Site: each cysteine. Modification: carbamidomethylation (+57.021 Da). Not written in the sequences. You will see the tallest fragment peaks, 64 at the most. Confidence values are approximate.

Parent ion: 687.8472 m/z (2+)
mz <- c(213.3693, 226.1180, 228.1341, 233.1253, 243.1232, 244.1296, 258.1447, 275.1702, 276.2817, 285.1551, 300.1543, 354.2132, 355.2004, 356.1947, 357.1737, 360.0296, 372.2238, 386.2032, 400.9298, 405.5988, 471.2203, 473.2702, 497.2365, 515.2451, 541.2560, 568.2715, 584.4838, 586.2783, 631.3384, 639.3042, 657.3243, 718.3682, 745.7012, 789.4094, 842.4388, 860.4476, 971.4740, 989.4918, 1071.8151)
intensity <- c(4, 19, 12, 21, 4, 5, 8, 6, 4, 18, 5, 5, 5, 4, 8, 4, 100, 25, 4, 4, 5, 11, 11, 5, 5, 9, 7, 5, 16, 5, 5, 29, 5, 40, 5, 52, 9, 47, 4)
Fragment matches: 372.22 y(3); 860.45 y(9); 989.49 y(10); 789.41 y(8); 718.37 y(7); 386.20 b(4); 226.12 internal PQ; 285.16 internal GGK(+42.01); 631.34 y(6); 228.13 internal GK(+42.01); 473.27 y(4); 497.24 b(5)-H2O; 568.27 b(6)-H2O; 971.47 y(10)-H2O; 357.17 internal GK(+42.01)E; 258.14 y(2)-NH3; 275.17 y(2); 515.25 b(5); 355.20 y(3)-NH3; 586.28 b(6); 354.21 y(3)-H2O; 300.15 internal K(+42.01)E; 842.44 y(9)-H2O; 639.30 b(7)-H2O; 657.32 b(7)
Best candidate: TGGK(+42.01)EAASGTTPQK (prob. 0.98)
Calculated mass: 1373.6787 Da; Mass error: +0.9 ppm; Share of listed intensity explained: 85%; Bond coverage: 8 of 13; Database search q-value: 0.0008; Protein: Treacle protein (TCOF1, Q13428); Position in protein: 1260-1273; Taxon: Homo sapiens; Stretches of unproven order: T1-K4, G9-T10, Q13-K14

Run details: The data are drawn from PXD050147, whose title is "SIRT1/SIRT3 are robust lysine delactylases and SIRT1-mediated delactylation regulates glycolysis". The biological material was derived from Homo sapiens. Sample details: strain: HepG2; material: cells; health: hepatoblastoma; genotype: wild type; extract: lysine acetylation peptide enrichment (pan anti-Kac). Enzyme: trypsin. Instrument = Q Exactive HF; fragmentation = HCD.